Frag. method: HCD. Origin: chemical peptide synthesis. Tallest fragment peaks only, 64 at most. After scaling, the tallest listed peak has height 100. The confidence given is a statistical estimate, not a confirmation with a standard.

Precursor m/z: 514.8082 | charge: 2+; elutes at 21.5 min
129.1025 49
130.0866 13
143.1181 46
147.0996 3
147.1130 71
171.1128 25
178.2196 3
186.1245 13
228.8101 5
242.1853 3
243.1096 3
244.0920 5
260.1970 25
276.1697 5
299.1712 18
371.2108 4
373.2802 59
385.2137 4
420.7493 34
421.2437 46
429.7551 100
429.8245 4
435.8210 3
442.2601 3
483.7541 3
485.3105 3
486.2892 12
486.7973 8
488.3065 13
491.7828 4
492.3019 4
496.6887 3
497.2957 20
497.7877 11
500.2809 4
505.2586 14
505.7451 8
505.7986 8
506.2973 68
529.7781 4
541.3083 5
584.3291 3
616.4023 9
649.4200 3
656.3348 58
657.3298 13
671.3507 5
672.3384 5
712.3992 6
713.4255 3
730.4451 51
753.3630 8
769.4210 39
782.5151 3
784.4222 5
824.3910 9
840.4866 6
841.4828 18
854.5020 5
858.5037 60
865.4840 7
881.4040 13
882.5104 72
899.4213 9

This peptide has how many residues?
Length: 9 residues.

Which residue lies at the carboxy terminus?
K (lysine).

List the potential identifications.
GIQNKDILK 99%

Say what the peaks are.
y7²⁺ 429.7551
b8 882.5104
y1 147.1130
parent-NH3²⁺ 506.2973
y7 858.5037
y3 373.2802
b6 656.3348
y6 730.4451
y1-H2O 129.1025
y7-NH3²⁺ 421.2437
a2 143.1181
b7 769.4210
y7-H2O²⁺ 420.7493
b2 171.1128
y2 260.1970
b3 299.1712
y7-NH3 841.4828
y1-NH3 130.0866
y4 488.3065
y5 616.4023
parent-H2O²⁺ 505.7986
b8-NH3 865.4840
y7-H2O 840.4866
b5 541.3083
b7²⁺ 385.2137
internal QN 243.1096
y2-H2O 242.1853
y6-NH3 713.4255

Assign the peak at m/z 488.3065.
m/z 488.3065 is assigned as y4, that is, the last 4 residues (DILK), charge 1+.

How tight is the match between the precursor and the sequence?
A theoretical m/z of 514.8086 puts the error at -0.7 ppm.

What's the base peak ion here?
The ion observed at m/z 429.7551 is y7²⁺. It represents the last 7 residues (QNKDILK), charge 2+.